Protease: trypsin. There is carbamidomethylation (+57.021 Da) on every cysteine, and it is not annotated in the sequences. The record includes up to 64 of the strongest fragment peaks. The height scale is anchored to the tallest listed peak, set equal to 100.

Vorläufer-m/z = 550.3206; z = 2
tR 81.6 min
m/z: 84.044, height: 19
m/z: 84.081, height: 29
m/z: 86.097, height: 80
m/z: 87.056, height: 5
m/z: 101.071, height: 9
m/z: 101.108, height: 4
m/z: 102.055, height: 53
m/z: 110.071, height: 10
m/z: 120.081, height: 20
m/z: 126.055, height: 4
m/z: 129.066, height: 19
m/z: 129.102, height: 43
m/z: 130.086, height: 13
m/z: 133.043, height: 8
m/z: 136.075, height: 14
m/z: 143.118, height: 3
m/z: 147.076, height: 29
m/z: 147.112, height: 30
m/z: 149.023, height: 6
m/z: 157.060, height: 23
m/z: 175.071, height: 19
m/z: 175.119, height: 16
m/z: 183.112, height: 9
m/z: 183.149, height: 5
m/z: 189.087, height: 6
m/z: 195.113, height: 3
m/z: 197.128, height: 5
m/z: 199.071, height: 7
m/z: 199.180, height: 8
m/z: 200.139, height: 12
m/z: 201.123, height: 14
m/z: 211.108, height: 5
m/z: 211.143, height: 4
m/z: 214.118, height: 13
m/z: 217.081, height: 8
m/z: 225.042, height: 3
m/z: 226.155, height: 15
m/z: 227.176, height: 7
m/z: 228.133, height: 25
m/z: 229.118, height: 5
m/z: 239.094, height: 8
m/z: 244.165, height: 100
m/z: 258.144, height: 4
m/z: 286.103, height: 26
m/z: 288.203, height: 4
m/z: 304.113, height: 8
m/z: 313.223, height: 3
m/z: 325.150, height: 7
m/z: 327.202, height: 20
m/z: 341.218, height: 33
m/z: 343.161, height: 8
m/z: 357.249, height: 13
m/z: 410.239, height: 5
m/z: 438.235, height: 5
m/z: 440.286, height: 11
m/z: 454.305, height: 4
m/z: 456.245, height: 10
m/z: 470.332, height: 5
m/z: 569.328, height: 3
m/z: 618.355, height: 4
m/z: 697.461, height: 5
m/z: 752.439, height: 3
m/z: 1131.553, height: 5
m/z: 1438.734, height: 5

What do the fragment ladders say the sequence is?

Precursor m/z = 550.3206, charge = 2+, neutral mass = 1098.627 Da.

Series: y; read from: C-terminus; start: water plus a proton (19.018):
y1 147.112: +128.094 = K
y2 244.165: +97.053 = P
y3 357.249: +113.084 = L/I
y4 470.332: +113.083 = L/I
y6 697.461: +227.129 = a gap that could be A + R, or L/I + N, or Q + V
Last y -> MH+ (whole peptide): 402.17 = residues left unassigned

The b-ion series, read from the N-terminus, with a start of 1.007 (one proton):
b2 175.071: +174.064 = maybe S + S
b3 304.113: +129.042 = E

The complement of y 697.461 lies 99.07 from b 304.113: V

Putting the steps together: (174.064 Da)EV(227.129 Da)LLPK. This is not a full sequence. L = Leu or Ile.

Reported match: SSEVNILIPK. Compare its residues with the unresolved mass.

174.064: SS, 174.064 by calculation
227.129: NI, 227.127 by calculation
Calculated mass 1098.628 Da; observed 1098.627 Da.

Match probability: 99%
Assignments:
ion	m/z
immonium E-H2O	84.044
immonium K-NH3	84.081
immonium L/I	86.097
immonium N	87.056
immonium K	101.108
immonium E	102.055
y_1-H2O	129.102
y_1-NH3	130.086
a_2	147.076
y_1	147.112
b_2-H2O	157.060
b_2	175.071
y_2-H2O	226.155
y_2	244.165
b_3-H2O	286.103
b_3	304.113
EVN-H2O internal	325.150
VNI internal	327.202
NIL internal	341.218
EVN internal	343.161
y_3	357.249
VNIL internal	440.286
EVNI internal	456.245
y_4	470.332
y_6	697.461